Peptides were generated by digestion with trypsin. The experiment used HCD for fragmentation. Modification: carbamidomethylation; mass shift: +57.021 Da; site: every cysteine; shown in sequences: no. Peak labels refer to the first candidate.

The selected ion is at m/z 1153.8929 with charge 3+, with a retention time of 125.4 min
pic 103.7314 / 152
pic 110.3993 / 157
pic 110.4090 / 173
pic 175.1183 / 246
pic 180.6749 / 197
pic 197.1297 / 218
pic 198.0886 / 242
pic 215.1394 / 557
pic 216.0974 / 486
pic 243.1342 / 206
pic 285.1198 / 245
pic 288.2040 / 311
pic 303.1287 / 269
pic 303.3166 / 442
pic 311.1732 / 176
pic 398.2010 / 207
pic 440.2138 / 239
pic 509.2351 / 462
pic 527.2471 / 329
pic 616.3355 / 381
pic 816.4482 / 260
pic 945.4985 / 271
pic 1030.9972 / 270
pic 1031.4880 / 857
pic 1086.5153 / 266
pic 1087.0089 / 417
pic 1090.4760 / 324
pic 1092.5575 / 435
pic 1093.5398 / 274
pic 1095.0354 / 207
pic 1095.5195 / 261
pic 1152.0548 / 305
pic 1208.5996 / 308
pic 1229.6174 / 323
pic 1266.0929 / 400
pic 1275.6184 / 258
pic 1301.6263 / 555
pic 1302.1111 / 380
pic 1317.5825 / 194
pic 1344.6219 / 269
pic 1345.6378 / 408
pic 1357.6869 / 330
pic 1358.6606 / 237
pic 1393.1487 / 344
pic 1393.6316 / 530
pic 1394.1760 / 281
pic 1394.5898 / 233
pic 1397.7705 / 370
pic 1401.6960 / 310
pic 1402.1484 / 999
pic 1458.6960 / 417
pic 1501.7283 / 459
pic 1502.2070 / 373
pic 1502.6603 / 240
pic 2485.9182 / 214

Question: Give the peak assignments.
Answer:
215.1394  a2
1501.7283  y27(2+)
1092.5575  y9
1087.0089  y19-17(2+) M+1
616.3355  y5
1393.1487  y25-17(2+)
1357.6869  y11
527.2471  b5-18
1229.6174  y10
288.2040  y2
1401.6960  y25(2+)
1208.5996  y21(2+)
945.4985  y8
1030.9972  y18(2+)
303.1287  int SQS
1344.6219  y24(2+)
1086.5153  y19-17(2+)
816.4482  y7
175.1183  y1
285.1198  int SQS-18
440.2138  b4-18
1095.0354  y19(2+)
243.1342  b2

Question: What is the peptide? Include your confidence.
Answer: {"EISQSINSANNIQSSDSDLVQHFESLAQEIR": 0.99}

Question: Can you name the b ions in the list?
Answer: b2.

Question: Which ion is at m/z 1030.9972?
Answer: m/z 1030.9972 is identified as y18(2+), representing the last 18 residues (SSDSDLVQHFESLAQEIR), charge 2+.